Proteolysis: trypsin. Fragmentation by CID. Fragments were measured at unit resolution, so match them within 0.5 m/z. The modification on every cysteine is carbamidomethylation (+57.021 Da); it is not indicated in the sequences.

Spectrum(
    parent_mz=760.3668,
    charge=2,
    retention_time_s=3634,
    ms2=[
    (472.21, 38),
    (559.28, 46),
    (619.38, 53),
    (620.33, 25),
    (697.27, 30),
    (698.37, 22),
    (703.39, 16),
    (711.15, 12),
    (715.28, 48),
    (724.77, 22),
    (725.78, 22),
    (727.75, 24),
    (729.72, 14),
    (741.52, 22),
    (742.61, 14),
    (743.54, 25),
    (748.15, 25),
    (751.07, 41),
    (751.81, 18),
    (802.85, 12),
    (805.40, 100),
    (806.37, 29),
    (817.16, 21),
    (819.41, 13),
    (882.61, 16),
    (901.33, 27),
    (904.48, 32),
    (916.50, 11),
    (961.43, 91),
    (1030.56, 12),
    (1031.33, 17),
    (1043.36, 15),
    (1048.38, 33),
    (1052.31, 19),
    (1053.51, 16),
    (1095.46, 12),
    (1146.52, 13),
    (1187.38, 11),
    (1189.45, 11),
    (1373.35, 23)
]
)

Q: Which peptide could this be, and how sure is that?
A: SNEDLGVGEFPDLK - 0.99

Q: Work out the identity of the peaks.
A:
y4 472.21
y5 619.38
y6 748.15
y7 805.40
y8 904.48
y9 961.43
y11 1189.45
b5 559.28
b7 715.28
b9 901.33
b10 1048.38
b7-H2O 697.27
b10-NH3 1031.33
parent-H2O++ 751.07
y5 iso1 620.33
y7 iso1 806.37

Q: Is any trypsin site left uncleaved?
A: The peptide contains none.

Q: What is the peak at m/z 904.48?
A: m/z 904.48 is due to y8, that is, the last 8 residues (VGEFPDLK), charge 1+.